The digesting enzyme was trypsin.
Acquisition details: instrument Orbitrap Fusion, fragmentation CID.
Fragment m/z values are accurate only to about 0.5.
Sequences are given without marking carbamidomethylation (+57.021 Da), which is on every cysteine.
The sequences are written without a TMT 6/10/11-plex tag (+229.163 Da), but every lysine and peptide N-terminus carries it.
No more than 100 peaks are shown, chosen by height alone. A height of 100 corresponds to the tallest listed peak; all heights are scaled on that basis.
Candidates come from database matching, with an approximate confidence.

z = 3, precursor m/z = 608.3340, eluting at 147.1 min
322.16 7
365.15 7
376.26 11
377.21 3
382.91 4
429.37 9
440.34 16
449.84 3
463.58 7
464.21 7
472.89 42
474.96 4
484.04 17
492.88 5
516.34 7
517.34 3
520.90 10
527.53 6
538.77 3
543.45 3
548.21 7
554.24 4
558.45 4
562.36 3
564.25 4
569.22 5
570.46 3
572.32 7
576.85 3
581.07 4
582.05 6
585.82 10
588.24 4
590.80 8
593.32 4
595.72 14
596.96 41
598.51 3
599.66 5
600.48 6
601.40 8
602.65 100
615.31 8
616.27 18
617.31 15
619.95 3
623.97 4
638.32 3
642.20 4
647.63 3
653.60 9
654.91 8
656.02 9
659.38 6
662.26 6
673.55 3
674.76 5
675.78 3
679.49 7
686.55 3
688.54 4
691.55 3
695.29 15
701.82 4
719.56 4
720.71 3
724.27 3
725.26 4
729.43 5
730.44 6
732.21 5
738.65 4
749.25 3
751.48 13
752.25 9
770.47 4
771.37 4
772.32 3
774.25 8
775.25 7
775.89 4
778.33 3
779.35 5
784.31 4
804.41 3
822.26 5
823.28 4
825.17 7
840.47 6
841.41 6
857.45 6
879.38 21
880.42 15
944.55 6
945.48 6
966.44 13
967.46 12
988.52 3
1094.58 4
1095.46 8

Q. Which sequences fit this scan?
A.
  SEAVLQSPEFAIFR - 99%

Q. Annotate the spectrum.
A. y(2) (322.16), b(6)^2 (429.37), y(7)^2 (440.34), b(7)^2 (472.89), y(8)^2 (484.04), b(9)^2 (585.82), y(10)-17^2 or y(10)-18^2 (595.72), precursor-18^3 (602.65), b(4) (616.27), y(11)^2 or y(5) (653.60), b(11)^2 (695.29), b(5) (729.43), b(12)^2 (751.48), b(6) (857.45), y(7) (879.38), y(7) M+1 (880.42), b(7) (944.55), y(8) (966.44), y(9) (1094.58)

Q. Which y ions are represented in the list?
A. y2, y7, y8 and y9.

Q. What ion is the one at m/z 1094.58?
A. m/z 1094.58 is labelled y(9), which refers to the last 9 residues (QSPEFAIFR), charge 1+.

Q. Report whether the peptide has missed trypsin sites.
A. Missed cleavages: none.